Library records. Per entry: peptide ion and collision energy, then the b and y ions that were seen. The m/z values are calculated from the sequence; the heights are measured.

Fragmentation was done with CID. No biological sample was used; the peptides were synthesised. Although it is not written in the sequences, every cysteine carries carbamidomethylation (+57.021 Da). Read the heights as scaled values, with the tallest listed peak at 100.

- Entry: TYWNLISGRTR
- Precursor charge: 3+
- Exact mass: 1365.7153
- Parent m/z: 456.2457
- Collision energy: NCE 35
n	m/z	INTENSITY	label
1	175.119	1	y1
2	245.148	1	y4(2+)
3	265.118	8	b2
4	276.167	1	y2
5	288.664	1	y5(2+)
6	345.206	2	y6(2+)
7	401.748	1	y7(2+)
8	432.268	1	y3
9	451.198	1	b3
10	458.770	1	y8(2+)
11	489.289	1	y4
12	546.285	1	b9(2+)
13	551.809	100	y9(2+)
14	565.241	1	b4
15	576.321	1	y5
16	633.341	3	y10(2+)
17	678.325	1	b5
18	689.405	1	y6
19	791.409	1	b6
20	802.489	1	y7
21	878.441	1	b7
22	935.462	1	b8
23	1091.563	1	b9
24	1102.612	1	y9

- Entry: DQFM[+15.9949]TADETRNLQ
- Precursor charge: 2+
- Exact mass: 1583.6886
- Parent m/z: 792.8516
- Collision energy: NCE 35
n	m/z	INTENSITY	label
1	244.093	2	b2
2	260.160	2	y2
3	374.203	3	y3
4	391.161	4	b3
5	530.305	14	y4
6	538.197	6	b4
7	597.775	2	y10(2+)
8	606.253	1	b10(2+)
9	631.352	15	y5
10	639.244	4	b5
11	663.275	20	b11(2+)
12	671.309	20	y11(2+)
13	719.817	100	b12(2+)
14	735.338	2	y12(2+)
15	760.395	13	y6
16	825.308	5	b7
17	875.422	24	y7
18	946.459	12	y8
19	954.351	8	b8
20	1047.506	15	y9
21	1055.399	7	b9
22	1194.542	8	y10
23	1211.500	14	b10
24	1325.543	10	b11
25	1341.610	4	y11
26	1438.627	33	b12

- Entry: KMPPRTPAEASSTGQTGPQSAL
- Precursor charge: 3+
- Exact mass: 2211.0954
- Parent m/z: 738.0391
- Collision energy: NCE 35
n	m/z	INTENSITY	label
1	260.143	3	b2
2	290.171	6	y3
3	356.202	4	b6(2+)
4	357.195	2	b3
5	418.230	1	y4
6	440.247	4	b8(2+)
7	454.248	1	b4
8	504.768	10	b9(2+)
9	515.282	14	y5
10	540.287	13	b10(2+)
11	572.304	24	y6
12	583.803	11	b11(2+)
13	610.349	5	b5
14	627.319	22	b12(2+)
15	673.352	42	y7
16	677.843	30	b13(2+)
17	711.397	13	b6
18	770.383	62	b15(2+)
19	801.410	3	y8
20	820.907	74	b16(2+)
21	849.417	60	b17(2+)
22	858.432	9	y9
23	879.487	2	b8
24	897.944	3	b18(2+)
25	928.461	7	y19(2+)
26	959.479	9	y10
27	961.973	100	b19(2+)
28	976.987	48	y20(2+)
29	1005.489	46	b20(2+)
30	1008.530	1	b9
31	1041.008	38	b21(2+)
32	1042.507	20	y21(2+)
33	1046.511	8	y11
34	1133.543	4	y12
35	1166.599	1	b11
36	1204.580	4	y13
37	1333.623	1	y14
38	1354.678	1	b13
39	1602.761	1	y17

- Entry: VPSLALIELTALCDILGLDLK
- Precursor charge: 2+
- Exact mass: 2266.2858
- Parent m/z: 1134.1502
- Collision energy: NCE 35
n	m/z	INTENSITY	label
1	375.224	26	y3
2	397.245	11	b4
3	468.282	11	b5
4	488.308	15	y4
5	545.329	62	y5
6	580.323	13	y10(2+)
7	581.366	21	b6
8	658.413	43	y6
9	666.366	14	y12(2+)
10	694.450	32	b7
11	771.497	23	y7
12	787.429	31	y14(2+)
13	823.492	45	b8
14	886.524	49	y8
15	900.513	21	y16(2+)
16	936.576	41	b9
17	992.574	29	y18(2+)
18	1036.090	9	y19(2+)
19	1037.624	21	b10
20	1046.555	99	y9
21	1084.616	20	y20(2+)
22	1108.661	37	b11
23	1159.639	100	y10
24	1221.745	41	b12
25	1230.676	94	y11
26	1331.724	84	y12
27	1381.776	10	b13
28	1444.808	72	y13
29	1496.803	11	b14
30	1573.851	65	y14
31	1609.887	28	b15
32	1686.935	24	y15
33	1722.971	37	b16
34	1779.992	10	b17
35	1800.019	12	y16
36	1871.056	3	y17
37	1893.077	24	b18
38	1984.140	1	y18

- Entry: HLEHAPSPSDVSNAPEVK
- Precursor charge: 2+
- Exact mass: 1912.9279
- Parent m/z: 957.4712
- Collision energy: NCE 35
n	m/z	INTENSITY	label
1	375.224	1	y3
2	380.193	6	b3
3	472.277	18	y4
4	517.252	8	b4
5	523.262	1	y10(2+)
6	543.314	8	y5
7	585.781	1	b11(2+)
8	588.289	50	b5
9	615.304	1	y12(2+)
10	629.297	1	b12(2+)
11	657.357	4	y6
12	663.830	1	y13(2+)
13	685.342	3	b6
14	686.318	2	b13(2+)
15	699.349	5	y14(2+)
16	721.837	8	b14(2+)
17	744.389	13	y7
18	767.878	4	y15(2+)
19	770.363	2	b15(2+)
20	772.374	7	b7
21	832.400	13	y16(2+)
22	834.884	21	b16(2+)
23	843.457	31	y8
24	869.426	1	b8
25	888.942	7	y17(2+)
26	1045.516	1	y10
27	1071.485	25	b10
28	1142.569	15	y11
29	1170.554	12	b11
30	1229.601	3	y12
31	1257.586	2	b12
32	1326.654	100	y13
33	1371.629	6	b13
34	1397.691	20	y14
35	1442.666	23	b14
36	1534.750	14	y15
37	1663.792	6	y16
38	1668.761	2	b16
39	1767.830	1	b17

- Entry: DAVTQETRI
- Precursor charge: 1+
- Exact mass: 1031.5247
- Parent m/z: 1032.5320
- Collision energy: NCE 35
n	m/z	INTENSITY	label
1	288.203	1	y2
2	387.187	1	b4
3	389.251	8	y3
4	515.246	1	b5
5	518.293	1	y4
6	644.289	2	b6
7	646.352	2	y5
8	745.336	1	b7
9	747.400	1	y6
10	846.468	2	y7
11	901.437	10	b8
12	917.505	100	y8